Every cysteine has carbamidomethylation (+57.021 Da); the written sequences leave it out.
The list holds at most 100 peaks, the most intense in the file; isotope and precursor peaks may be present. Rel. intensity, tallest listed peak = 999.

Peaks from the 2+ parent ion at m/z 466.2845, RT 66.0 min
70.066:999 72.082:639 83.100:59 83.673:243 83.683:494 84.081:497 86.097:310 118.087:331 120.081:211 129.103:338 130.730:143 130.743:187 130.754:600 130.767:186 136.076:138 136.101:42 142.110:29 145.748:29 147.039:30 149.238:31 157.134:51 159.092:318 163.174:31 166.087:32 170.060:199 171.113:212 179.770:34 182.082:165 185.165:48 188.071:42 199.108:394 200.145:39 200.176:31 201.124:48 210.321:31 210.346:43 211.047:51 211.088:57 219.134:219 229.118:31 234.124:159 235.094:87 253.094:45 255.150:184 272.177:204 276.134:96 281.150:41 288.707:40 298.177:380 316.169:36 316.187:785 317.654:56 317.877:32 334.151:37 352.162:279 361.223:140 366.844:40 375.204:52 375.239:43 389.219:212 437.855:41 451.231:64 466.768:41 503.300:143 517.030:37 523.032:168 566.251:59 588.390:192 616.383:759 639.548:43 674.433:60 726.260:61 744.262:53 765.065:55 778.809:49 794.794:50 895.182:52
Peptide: KVFAGIPTV - 99%
Monoisotopic mass: 930.5539 Da
Matched intensity: 48%
Bond coverage: 5 of 8
Source protein: Receptor-type tyrosine-protein phosphatase zeta (PTPRZ1, P23471)
Position in protein: 1347-1355
Organism: Homo sapiens
Observed mass: 930.554 Da
Peak assignments: 70.07: imm(P); 72.08: imm(V); 84.08: imm(K-NH3); 86.10: imm(L/I); 118.09: y1; 120.08: imm(F); 200.18: a2; 201.12: y2-H2O; 219.13: y2; 276.13: int FAG; 298.18: y3-H2O; 316.19: y3; 375.20: int VFAG; 375.24: b3; 389.22: int FAGI; 503.30: b5; 588.39: a6; 616.38: b6

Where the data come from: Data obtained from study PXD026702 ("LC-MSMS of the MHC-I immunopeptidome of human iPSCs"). Origin (species): Homo sapiens. Cell pellets lysed in detergent buffer, MHC-I complexes immunoprecipitated with W6/32 beads, acid-eluted, peptides desalted on C18 stage tips; nanoLC C18 (56 or 106 min gradient) on Q Exactive HF, positive mode, top-20 DDA. Digestion protocol: none (no protease). MS used: Q Exactive HF.